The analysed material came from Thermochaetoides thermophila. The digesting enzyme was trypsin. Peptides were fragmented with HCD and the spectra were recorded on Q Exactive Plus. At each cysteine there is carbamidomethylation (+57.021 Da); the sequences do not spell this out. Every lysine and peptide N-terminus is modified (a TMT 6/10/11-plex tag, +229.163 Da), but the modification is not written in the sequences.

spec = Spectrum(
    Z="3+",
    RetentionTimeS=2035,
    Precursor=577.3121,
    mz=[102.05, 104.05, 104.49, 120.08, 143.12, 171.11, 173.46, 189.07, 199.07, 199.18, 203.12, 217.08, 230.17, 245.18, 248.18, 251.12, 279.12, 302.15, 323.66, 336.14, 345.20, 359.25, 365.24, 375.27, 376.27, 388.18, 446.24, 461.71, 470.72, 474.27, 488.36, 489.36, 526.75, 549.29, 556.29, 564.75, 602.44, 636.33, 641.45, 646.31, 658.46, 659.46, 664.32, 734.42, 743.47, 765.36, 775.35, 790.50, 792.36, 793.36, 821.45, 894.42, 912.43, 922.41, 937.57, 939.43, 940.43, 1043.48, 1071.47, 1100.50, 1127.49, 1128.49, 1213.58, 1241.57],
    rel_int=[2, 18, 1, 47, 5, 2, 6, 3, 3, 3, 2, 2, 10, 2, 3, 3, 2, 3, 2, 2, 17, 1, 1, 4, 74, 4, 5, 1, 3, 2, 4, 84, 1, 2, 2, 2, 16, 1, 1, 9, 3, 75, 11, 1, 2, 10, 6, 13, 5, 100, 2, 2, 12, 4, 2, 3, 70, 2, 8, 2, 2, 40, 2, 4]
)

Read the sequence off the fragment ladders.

The precursor's neutral mass is 1728.914 Da, given m/z 577.3121 and charge 3+.

Reading from the C-terminal end, the y series starts at water plus a proton (19.018):
y1 376.27: +357.25 = K(+229.16)
y2 489.36: +113.09 = L/I
y3 602.44: +113.08 = L/I
y4 659.46: +57.02 = G
y5 790.50: +131.04 = M
y6 937.57: +147.07 = F
From the last y ion to the intact peptide (MH+): 792.35 = an open gap

Series: b; read from: N-terminus; start: a proton (1.007):
b1 345.20: +344.19 = tentatively D, after taking off the terminal +229.16
b2 446.24: +101.04 = T
b4 664.32: +218.08 = maybe A + M(+15.99), or M + S; order not shown
b5 793.36: +129.04 = E
b6 940.43: +147.07 = F
b7 1071.47: +131.04 = M
b8 1128.49: +57.02 = G
b9 1241.57: +113.08 = L/I
Interval from the last b ion to the full peptide (MH+ less H2O): 470.34 = maybe K(+229.16) + L/I; order not shown

Partial sequence: <344.19>T<218.08>EFMGLLK. L is written for L/I.

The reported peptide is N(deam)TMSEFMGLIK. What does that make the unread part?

(tmt)-N(deam) accounts for the 344.19 gap (calc. 344.190).
MS accounts for the 218.08 gap (calc. 218.073).
The whole peptide comes to 1728.920 Da, against 1728.914 measured.

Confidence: 99%
Interpreted peaks: b5 793.36; y2 489.36; y4 659.46; y1 376.27; b6 940.43; F immonium 120.08; b8 1128.49; M immonium 104.05; b1 345.20; y3 602.44; y5 790.50; a6 912.43; b4 664.32; a5 765.36; whole tag 230.17; b4-H2O 646.31; b7 1071.47; b5-H2O 775.35; int GL-CO 143.12; b2 446.24; b6-H2O 922.41; b9 1241.57; int MG 189.07; int FM-CO 251.12; int SE-H2O 199.07; int MGL 302.15; int FMG 336.14; E immonium 102.05; a9 1213.58; int FM 279.12; int GL 171.11; a7 1043.48; y2++ 245.18; int SE 217.08; y6 937.57; a3 549.29; a8 1100.50; y4-H2O 641.45; a4 636.33; y1-NH3 359.25